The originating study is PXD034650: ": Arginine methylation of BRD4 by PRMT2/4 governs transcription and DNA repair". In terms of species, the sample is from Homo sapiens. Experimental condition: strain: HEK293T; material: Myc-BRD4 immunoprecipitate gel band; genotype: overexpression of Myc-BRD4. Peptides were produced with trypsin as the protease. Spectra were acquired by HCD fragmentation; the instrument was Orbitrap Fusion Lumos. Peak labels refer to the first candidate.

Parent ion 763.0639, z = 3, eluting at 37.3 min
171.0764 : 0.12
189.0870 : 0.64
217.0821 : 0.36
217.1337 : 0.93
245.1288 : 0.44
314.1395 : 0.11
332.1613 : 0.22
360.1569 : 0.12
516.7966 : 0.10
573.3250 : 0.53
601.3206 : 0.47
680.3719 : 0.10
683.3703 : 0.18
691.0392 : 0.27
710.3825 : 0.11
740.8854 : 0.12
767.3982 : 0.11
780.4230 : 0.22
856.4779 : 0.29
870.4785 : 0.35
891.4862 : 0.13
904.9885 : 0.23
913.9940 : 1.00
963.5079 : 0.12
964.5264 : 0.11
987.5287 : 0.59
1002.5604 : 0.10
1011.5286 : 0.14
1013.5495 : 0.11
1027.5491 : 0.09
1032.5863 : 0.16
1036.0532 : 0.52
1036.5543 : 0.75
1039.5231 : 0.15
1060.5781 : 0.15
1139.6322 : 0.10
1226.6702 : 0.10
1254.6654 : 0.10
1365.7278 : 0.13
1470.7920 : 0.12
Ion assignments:
* 189.09 = a2
* 217.08 = b2
* 217.13 = PF-28 internal
* 245.13 = PF internal
* 360.16 = PFS[Formyl] internal
* 516.80 = y9^2
* 573.33 = y5
* 680.37 = PSLRPE internal
* 691.04 = y18^3
* 710.38 = y6
* 856.48 = y15^2
* 904.99 = y16-18^2
* 913.99 = y16^2
* 987.53 = y17^2
* 1027.55 = y18-17^2
* 1032.59 = y9
* 1036.05 = y18^2
* 1036.55 = y18^2 M+1
Proposed peptide: SEPFS[Formyl]PSLRPEPPKHPESIK (very low, 20%) or SEPFSPS[Formyl]LRPEPPKHPESIK (very low, 20%)
Neutral mass: 2286.170 Da